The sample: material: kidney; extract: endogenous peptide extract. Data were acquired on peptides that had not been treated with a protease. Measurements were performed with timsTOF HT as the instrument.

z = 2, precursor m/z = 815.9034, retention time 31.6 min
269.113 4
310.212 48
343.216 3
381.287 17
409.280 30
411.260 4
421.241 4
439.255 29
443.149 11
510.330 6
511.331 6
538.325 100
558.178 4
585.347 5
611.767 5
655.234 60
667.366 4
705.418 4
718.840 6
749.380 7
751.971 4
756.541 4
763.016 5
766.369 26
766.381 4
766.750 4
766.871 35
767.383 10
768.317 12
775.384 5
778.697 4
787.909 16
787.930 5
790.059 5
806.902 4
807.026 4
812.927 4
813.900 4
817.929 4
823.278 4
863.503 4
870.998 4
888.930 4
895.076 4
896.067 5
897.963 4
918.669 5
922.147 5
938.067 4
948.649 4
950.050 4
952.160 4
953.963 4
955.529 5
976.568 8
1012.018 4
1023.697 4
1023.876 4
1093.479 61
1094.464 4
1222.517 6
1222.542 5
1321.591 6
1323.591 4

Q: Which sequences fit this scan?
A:
- VPIVEPEVLPDGDHD | near certain

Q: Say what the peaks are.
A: b(3) (310.212) | a(4) (381.287) | b(4) (409.280) | internal-PIVE (439.255) | y(4) (443.149) | a(5) (510.330) | b(5) (538.325) | y(5) (558.178) | y(11)^2 (611.767) | y(6) (655.234) | b(14)^2 (749.380) | y(14)^2 (766.369) | y(14)^2 iso1 (766.871) | y(7) (768.317) | prec-H2O^2 (806.902) | b(9) (976.568) | y(10) (1093.479) | y(11) (1222.517) | y(12) (1321.591)